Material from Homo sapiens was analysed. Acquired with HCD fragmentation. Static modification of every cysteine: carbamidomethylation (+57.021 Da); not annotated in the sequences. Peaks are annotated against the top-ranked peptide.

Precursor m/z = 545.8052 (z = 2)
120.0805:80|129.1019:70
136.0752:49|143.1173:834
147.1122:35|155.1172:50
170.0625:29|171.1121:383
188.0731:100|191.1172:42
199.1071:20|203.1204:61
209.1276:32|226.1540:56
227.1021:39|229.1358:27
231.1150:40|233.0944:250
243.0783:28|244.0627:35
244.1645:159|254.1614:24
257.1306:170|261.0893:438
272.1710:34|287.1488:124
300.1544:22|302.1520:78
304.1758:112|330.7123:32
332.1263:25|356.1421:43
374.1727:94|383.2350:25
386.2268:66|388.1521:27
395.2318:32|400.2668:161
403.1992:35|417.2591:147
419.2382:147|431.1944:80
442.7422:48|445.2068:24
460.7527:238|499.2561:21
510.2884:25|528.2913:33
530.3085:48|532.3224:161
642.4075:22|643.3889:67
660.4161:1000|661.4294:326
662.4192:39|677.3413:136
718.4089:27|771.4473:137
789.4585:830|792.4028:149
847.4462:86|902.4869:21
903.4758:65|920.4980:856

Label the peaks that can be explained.
y5 660.42
y7 920.50
a2 143.12
y6 789.46
ME internal 261.09
b2 171.11
ME-CO internal 233.09
y7++ 460.75
y3 400.27
y2 244.16
LFR internal 417.26
y6-H2O 771.45
FR internal 304.18
MEL internal 374.17
b7 847.45
imm. F 120.08
b4 431.19
b3 302.15
y1-H2O 129.10
y5-NH3 643.39
y6-H2O++ 386.23
y7-NH3 903.48
VM-CO internal 203.12
y2-H2O 226.15
y4-NH3 530.31
VM internal 231.12
a4 403.20
y1 147.11
y6++ 395.23
y5++ 330.71
ME-H2O internal 243.08
y8++ 510.29
y3-NH3 383.24
RP internal 254.16
y7-H2O 902.49

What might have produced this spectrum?
AVMELFRPK
Estimated confidence: very high, 99%